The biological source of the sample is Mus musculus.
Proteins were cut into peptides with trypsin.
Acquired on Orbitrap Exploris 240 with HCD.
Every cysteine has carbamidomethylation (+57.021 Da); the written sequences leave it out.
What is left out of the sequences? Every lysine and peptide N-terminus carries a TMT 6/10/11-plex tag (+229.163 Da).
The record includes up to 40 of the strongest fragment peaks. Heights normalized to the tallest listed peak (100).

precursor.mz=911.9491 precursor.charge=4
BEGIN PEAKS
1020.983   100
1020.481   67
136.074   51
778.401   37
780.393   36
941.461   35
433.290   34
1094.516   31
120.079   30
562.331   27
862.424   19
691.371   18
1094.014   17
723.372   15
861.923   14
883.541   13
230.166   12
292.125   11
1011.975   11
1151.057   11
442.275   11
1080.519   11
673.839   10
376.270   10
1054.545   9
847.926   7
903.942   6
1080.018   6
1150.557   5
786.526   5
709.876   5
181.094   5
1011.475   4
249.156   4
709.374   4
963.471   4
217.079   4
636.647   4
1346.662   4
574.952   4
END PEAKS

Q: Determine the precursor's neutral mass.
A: (m/z − 1.00728) × 4 = 3643.767 Da.

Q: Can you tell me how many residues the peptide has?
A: Length: 27 residues.

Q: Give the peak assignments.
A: 376.270 (y1 +K), 433.290 (y2 +G), 562.331 (y3 +E), 691.371 (y4 +E), 778.401 (y5 +S), 941.461 (y6 +Y), 1054.545 (y7 +L), 883.541 (b6), 442.275 (b6(2+)), 1346.662 (b10), 673.839 (b10(2+)), 723.372 (b11(2+) +V), 780.393 (b12(2+) +N), 861.923 (b13(2+) +Y), 1020.481 (b16(2+) +TTD), 1094.014 (b17(2+) +F), 1150.557 (b18(2+) +I), 1011.475 (b16-H2O(2+)), 1011.975 (b16-NH3(2+)), 217.079 (internal ES), 292.125 (internal YQ), 120.079 (immonium F), 136.074 (immonium Y), 230.166 (cleaved tag), 862.424 (b13(2+) M+1), 1020.983 (b16(2+) M+1), 1094.516 (b17(2+) M+1), 1151.057 (b18(2+) M+1)

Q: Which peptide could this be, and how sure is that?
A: GLVLRN[Deamidated]ESCSVNYTTDFIYQLYSEEGK
Confidence: strong
Other candidates: -

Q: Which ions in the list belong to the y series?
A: y1, y2, y3, y4, y5, y6 and y7.